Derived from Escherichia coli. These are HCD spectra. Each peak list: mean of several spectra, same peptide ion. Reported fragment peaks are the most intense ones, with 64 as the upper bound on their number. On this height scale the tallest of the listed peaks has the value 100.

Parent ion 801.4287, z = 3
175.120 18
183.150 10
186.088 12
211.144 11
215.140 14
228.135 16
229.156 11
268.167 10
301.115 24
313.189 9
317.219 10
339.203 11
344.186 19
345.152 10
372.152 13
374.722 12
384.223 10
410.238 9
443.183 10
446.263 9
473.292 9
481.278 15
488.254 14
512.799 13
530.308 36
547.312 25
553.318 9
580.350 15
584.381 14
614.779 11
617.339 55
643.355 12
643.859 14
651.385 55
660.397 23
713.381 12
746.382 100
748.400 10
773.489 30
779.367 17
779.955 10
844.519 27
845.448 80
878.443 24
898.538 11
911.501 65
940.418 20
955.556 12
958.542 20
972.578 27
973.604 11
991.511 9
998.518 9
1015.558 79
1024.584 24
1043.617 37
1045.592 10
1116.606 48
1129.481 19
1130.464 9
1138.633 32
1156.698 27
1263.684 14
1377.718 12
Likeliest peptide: VPGIAAAAPYIN[Deamidated]FTGLVESGANLR
Probability: 99%
Formula: C109H172N28O33 | Monoisotopic mass: 2401.2642 Da | Share of listed intensity explained: 52% | Backbone bonds with an ion: 14 of 23 | Protein: Lipoprotein-releasing system transmembrane protein LolE (lolE, P75958) | Organism: Escherichia coli
Assignments:
m/z 175.120: y1+
m/z 186.088: int AN
m/z 228.135: int NL
m/z 268.167: int PGI
m/z 313.189: int GIAA
m/z 339.203: int PGIA
m/z 410.238: int PGIAA
m/z 473.292: y4+
m/z 481.278: int PGIAAA
m/z 530.308: y5+
m/z 580.350: b7+
m/z 617.339: y6+
m/z 651.385: b8+
m/z 746.382: y7+
m/z 845.448: y8+
m/z 911.501: b10+
m/z 958.542: y9+
m/z 998.518: y10-NH3+
m/z 1015.558: y10+
m/z 1024.584: b11+
m/z 1116.606: y11+
m/z 1263.684: y12+